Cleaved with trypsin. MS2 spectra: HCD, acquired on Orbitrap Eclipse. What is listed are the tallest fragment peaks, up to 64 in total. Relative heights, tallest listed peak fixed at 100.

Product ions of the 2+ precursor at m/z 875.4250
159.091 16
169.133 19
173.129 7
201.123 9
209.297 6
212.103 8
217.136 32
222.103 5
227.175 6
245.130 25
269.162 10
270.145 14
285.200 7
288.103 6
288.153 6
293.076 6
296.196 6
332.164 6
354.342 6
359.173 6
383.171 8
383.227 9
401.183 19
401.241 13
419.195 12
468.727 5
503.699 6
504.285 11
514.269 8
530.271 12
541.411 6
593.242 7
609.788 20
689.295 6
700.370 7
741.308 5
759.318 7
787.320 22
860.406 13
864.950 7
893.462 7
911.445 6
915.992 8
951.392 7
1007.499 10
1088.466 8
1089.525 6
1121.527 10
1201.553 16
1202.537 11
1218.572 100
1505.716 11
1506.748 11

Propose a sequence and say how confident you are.
LMSSLPNFC[+57.0215]GIFNHL
Assignment confidence: 99%

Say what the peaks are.
173.129 -> internal SL-CO, 201.123 -> internal SL, 212.103 -> internal PN, 217.136 -> a2, 245.130 -> b2, 269.162 -> y2, 270.145 -> internal SSL-H2O, 288.153 -> internal SSL, 332.164 -> b3, 359.173 -> internal PNF, 401.183 -> b4-H2O, 419.195 -> b4, 514.269 -> b5-H2O, 530.271 -> y4, 609.788 -> y10^2, 700.370 -> y6, 860.406 -> y7, 1121.527 -> y9, 1201.553 -> y10-NH3, 1218.572 -> y10, 1505.716 -> y13

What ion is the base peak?
Identity of m/z 1218.572: y10 - the last 10 residues (PNFCGIFNHL), charge 1+.

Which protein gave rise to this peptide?
KH domain-containing RNA-binding protein QKI (LOC118238127, A0A8C2LXQ9), residues 27 to 41; it is shared, with other genes numbering 1.

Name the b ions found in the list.
b2, b3 and b4.

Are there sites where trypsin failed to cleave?
Zero missed sites.